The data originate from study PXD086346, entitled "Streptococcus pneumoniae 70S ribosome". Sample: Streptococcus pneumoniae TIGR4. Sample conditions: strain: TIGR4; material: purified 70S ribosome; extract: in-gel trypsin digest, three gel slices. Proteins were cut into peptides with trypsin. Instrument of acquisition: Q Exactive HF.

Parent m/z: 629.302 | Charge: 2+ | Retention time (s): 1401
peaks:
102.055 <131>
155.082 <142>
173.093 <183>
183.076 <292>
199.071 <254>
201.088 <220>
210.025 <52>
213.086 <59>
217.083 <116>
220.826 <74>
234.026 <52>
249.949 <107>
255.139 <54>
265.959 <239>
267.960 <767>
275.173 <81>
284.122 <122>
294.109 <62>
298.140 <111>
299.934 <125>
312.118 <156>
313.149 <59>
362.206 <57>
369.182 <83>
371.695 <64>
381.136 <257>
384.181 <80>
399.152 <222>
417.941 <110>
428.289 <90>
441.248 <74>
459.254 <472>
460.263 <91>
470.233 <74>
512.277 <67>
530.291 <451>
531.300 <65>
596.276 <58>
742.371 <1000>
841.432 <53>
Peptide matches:
* EAESVPDAPSQK	99%
Modifications: none | Formula: C52H84N14O22 | Bond coverage: 7 of 11 | Protein match: Ribonuclease R (rnr, A0A0H2UPW1) | Position in protein: 234-245 | Observed mass: 1256.589 Da
Peaks accounted for:
742.371,y7
459.254,y4
530.291,y5
183.076,b2-H2O
199.071,int ES-H2O
399.152,b4-H2O
201.088,b2
173.093,a2
312.118,b3-H2O
102.055,a1
284.122,int PDA
217.083,int ES
275.173,y2
441.248,y4-H2O
512.277,y5-H2O
371.695,y7++
313.149,int PSQ
213.086,int PD
362.206,y3
841.432,y8